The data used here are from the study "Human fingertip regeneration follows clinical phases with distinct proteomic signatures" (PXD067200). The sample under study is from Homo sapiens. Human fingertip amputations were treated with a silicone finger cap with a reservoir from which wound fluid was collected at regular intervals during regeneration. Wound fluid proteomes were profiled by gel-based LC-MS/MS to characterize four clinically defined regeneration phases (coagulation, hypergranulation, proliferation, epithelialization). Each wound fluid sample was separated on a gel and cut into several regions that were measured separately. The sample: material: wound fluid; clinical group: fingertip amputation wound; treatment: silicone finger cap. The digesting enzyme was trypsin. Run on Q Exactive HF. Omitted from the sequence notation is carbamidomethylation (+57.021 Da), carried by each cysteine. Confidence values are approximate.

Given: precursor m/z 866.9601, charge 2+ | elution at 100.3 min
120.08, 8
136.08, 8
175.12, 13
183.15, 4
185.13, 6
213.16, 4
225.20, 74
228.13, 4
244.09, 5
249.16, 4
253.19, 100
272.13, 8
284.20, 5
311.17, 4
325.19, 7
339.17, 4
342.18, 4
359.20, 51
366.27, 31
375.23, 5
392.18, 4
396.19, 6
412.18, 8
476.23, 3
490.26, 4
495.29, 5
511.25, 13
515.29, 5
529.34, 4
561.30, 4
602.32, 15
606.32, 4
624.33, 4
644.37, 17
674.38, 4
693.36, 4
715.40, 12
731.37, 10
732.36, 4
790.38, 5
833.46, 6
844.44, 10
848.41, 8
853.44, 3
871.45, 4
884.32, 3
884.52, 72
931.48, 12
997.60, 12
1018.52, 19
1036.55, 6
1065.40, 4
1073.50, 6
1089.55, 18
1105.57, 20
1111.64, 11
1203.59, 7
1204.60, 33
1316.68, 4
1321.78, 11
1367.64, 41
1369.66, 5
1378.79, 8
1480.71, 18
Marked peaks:
175.12: y1 +R
359.20: y3 +PS
515.29: y5 +GV
602.32: y6 +S
731.37: y7 +E
844.44: y8 +L
931.48: y9 +S
1018.52: y10 +S
1089.55: y11 +A
1367.64: y13 +YD
1480.71: y14 +I
253.19: b2 +(+26)-LL
366.27: b3 +I
529.34: b4 +Y
644.37: b5 +D
715.40: b6 +A
342.18: y3-NH3
871.45: b8-H2O
225.20: a2
392.18: int(IYD)
136.08: immonium Y
Candidate peptides:
#1 (+26)-LLIYDASSLESGVPSR	strong, 85%
PTMs: an acetaldehyde adduct on the N-terminus; Calculated mass: 1731.9043 Da; Bonds covered: 12 of 15; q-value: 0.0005; Source protein: Immunoglobulin kappa variable 1D-13 (IGKV1D-13, A0A0B4J2D9); Organism: Homo sapiens; Residues the ladder does not order: L1-L2, G12-V13, P14-S15